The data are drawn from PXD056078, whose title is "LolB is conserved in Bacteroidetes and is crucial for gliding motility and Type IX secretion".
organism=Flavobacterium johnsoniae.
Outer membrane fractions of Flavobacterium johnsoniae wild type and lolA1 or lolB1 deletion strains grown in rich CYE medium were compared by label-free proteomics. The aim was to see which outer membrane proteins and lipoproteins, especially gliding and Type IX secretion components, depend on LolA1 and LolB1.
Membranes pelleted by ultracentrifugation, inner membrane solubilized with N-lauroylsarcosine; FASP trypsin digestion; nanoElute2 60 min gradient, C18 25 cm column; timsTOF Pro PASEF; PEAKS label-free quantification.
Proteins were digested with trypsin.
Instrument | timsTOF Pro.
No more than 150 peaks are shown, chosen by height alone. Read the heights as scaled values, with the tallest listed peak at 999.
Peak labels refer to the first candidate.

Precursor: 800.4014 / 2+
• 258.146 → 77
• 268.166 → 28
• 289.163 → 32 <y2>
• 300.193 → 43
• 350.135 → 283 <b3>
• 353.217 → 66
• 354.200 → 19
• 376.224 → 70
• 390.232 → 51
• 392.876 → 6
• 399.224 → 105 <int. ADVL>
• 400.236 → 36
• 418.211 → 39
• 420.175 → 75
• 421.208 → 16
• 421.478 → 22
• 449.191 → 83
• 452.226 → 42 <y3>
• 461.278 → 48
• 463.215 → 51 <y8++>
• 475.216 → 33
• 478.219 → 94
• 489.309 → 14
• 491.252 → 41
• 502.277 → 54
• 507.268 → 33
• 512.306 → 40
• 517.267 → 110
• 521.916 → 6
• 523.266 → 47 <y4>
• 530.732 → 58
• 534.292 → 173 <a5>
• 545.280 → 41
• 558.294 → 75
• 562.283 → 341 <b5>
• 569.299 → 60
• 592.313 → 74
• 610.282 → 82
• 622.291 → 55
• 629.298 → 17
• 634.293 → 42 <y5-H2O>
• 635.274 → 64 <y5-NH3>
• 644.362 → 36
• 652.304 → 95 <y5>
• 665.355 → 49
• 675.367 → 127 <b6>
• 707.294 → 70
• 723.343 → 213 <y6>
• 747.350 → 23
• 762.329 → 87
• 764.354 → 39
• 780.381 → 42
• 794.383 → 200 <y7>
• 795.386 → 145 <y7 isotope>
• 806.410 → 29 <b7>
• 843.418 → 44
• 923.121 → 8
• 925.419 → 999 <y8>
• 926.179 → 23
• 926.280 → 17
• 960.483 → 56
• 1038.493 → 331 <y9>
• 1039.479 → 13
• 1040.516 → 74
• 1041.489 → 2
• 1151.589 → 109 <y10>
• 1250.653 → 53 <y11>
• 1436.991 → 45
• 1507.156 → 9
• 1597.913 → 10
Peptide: YADVLLMAAEAYNR [99%]
Formula: C71H110N18O22S; Matched intensity: 61%; Neutral mass: 1598.788 Da; Residues whose order the peaks leave open: Y1-D3, N13-R14